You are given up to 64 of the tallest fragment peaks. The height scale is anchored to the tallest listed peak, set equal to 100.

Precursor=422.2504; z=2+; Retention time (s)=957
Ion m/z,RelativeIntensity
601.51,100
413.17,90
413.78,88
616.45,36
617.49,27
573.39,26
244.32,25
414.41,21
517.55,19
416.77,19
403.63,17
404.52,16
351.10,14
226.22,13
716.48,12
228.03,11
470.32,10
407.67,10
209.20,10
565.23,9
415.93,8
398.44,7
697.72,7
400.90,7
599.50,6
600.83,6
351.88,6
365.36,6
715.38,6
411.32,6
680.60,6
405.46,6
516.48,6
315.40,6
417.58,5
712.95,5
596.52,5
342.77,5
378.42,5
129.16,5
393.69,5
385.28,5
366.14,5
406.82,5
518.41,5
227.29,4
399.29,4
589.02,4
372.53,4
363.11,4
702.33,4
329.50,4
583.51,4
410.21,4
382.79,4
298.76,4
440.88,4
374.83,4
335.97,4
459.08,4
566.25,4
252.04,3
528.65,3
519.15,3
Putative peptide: KDATPLAK (30%) or KVDEKPK (20%)
Fragment annotation (best match): 226.22 (b2-H2O) | 244.32 (b2) | 315.40 (b3) | 398.44 (b4-H2O) | 413.17 (parent-H2O(2+)) | 583.51 (y6-NH3) | 680.60 (b7-NH3)

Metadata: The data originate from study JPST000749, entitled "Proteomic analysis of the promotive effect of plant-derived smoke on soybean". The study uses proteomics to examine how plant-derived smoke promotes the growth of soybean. The digesting enzyme was trypsin. MS used: LTQ Orbitrap. Fragment tolerance: 0.5 m/z.